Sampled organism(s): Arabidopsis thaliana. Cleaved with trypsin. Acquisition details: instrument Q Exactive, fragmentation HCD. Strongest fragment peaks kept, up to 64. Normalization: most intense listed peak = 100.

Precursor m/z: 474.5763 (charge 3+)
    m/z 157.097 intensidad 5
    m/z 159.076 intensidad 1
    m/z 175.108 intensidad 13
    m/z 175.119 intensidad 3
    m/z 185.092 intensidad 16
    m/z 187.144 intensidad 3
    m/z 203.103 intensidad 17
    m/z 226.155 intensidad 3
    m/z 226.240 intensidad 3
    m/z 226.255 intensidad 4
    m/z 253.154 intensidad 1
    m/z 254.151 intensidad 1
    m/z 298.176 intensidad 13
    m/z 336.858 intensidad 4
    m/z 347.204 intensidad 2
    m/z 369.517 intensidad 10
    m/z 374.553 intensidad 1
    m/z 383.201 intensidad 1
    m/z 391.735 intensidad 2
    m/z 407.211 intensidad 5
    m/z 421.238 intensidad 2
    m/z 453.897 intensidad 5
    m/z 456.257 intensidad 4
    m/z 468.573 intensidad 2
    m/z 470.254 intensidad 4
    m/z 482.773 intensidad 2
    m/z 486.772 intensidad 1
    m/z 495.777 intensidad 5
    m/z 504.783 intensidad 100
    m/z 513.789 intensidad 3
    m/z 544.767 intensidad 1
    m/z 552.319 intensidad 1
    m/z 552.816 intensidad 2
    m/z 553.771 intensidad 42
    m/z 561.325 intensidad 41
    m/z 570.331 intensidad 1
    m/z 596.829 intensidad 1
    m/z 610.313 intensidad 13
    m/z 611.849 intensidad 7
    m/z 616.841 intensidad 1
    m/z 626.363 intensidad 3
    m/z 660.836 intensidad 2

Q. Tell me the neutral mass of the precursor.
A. The expression (m/z − 1.00728) × 3 evaluates to 1420.707 Da.

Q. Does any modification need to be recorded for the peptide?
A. Yes, record phosphorylation on S9.

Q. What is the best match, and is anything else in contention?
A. TTLPERPLS[Phospho]ATR
ID confidence: strong

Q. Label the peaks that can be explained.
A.
a2	175.11
y1	175.12
b2-H2O	185.09
b2	203.10
b3-H2O	298.18
y3	347.20
y9+++	369.52
PER internal	383.20
y7-H3PO4++	391.74
y10+++	407.21
y8-H3PO4++	456.26
precursor-H2O+++	468.57
y9-H3PO4++	504.78
y9-H2O++	544.77
y9++	553.77
y10-H3PO4++	561.33
y10++	610.31
y11-H3PO4++	611.85
y6-H3PO4	626.36
y11++	660.84